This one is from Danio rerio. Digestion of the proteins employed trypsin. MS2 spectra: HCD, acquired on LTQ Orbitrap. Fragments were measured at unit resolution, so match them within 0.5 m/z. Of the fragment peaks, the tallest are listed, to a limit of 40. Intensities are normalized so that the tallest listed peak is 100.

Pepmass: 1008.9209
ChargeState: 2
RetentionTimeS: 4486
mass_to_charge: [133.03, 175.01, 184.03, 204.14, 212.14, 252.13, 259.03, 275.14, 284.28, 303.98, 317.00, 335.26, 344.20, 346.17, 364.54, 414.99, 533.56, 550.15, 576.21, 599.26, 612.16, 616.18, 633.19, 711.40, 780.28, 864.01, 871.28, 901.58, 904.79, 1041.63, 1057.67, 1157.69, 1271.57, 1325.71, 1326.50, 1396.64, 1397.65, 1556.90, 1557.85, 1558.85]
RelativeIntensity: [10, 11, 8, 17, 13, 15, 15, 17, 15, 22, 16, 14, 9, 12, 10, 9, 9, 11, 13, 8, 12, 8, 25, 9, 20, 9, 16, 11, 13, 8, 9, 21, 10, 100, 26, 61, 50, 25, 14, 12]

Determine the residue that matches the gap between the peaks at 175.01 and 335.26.
Observed difference: 160.25. Matching residue: cysteine (C) with carbamidomethylation. Residue mass: 160.03.

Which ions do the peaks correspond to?
175.01 y1, 275.14 b2, 335.26 y2, 576.21 y5, 616.18 y6-NH3, 633.19 y6, 780.28 y7, 1157.69 y10, 1325.71 y12, 1396.64 y13, 1397.65 y13 M+1, 1556.90 y14, 1557.85 y14 M+1

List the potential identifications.
NC(+57.02)DAC(+57.02)APATYLFGPSGC(+57.02)R
Chance of being right: 99%

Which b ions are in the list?
b2.

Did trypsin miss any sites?
The peptide contains none.

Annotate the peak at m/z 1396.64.
m/z 1396.64 is labelled y13, which refers to the last 13 residues (APATYLFGPSGCR), charge 1+.

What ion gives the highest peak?
The annotation at m/z 1325.71 is y12, which stands for the last 12 residues (PATYLFGPSGCR), charge 1+.